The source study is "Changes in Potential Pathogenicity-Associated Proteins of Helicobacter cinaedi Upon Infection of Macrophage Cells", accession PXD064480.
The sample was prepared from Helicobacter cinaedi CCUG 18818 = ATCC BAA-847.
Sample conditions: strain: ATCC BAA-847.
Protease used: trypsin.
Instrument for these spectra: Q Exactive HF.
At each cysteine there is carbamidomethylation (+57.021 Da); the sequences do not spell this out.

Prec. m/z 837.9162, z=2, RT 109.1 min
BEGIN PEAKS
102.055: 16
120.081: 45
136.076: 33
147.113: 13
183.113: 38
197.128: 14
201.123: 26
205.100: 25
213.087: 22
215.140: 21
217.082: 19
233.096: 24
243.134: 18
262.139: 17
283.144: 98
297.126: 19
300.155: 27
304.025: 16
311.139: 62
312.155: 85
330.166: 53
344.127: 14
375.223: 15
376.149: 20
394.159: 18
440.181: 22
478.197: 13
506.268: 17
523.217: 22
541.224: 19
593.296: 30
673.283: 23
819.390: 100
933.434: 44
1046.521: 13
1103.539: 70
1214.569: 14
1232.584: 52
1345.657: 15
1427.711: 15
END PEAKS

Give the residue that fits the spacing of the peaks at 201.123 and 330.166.
The step is 129.043; glutamate (E) has residue mass 129.043 and matches it.

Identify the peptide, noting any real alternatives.
* LSEIEGLNPESMLDK (99%)

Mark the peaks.
819.390 y7+
312.155 b3-H2O+
1103.539 y10+
330.166 b3+
1232.584 y11+
933.434 y8+
183.113 b2-H2O+
593.296 y5+
300.155 int(IEG)
201.123 b2+
673.283 int(PESMLD)
215.140 int(EI-CO)
217.082 int(SE)
243.134 int(EI)
506.268 y4+
262.139 y2+
102.055 Imm-E
1345.657 y12+
375.223 y3+
1214.569 y11-H2O+
1046.521 y9+
147.113 y1+

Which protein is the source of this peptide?
DNA repair protein RecN (recN, A0AAI8QI16), residues 265 to 279; number of other genes with the same peptide: 1.